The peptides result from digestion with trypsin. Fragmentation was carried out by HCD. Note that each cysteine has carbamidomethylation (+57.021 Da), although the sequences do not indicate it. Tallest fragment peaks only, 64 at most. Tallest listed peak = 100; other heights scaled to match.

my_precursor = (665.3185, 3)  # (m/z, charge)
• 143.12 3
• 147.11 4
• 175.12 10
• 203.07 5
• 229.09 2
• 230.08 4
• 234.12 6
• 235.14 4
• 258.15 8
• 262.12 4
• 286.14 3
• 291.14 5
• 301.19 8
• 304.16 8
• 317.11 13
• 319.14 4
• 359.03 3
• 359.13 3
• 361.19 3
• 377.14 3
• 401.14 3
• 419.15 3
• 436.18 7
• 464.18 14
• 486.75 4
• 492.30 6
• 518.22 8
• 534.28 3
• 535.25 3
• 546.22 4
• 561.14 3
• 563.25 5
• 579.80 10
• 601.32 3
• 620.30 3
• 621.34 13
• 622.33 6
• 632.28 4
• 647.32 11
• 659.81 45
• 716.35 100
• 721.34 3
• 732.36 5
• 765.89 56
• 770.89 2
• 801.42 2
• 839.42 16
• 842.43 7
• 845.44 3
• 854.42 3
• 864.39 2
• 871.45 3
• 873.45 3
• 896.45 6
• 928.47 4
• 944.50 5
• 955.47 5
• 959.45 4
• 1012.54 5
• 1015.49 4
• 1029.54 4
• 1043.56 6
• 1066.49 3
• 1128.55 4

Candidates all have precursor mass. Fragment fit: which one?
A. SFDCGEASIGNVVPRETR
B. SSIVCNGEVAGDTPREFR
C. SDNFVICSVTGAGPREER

The peptide is SDNFVICSVTGAGPREER (C). b and y ions with a match: 1 for A, 1 for B and 14 for C.

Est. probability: 99%
Ions assigned: y(1) 175.12; y(2) 304.16; y(8) 871.45; y(9)²⁺ 486.75; y(11)²⁺ 579.80; y(12)²⁺ 659.81; y(13)²⁺ 716.35; y(14)²⁺ 765.89; y(15)²⁺ 839.42; y(16)²⁺ 896.45; b(2) 203.07; b(3) 317.11; b(4) 464.18; b(5) 563.25; y(8)-NH3 854.42; b(5)-NH3 546.22; a(5) 535.25; internal-DN 230.08; internal-NF-CO 234.12; internal-VTG 258.15; internal-NF 262.12; internal-NFV 361.19; internal-DNF 377.14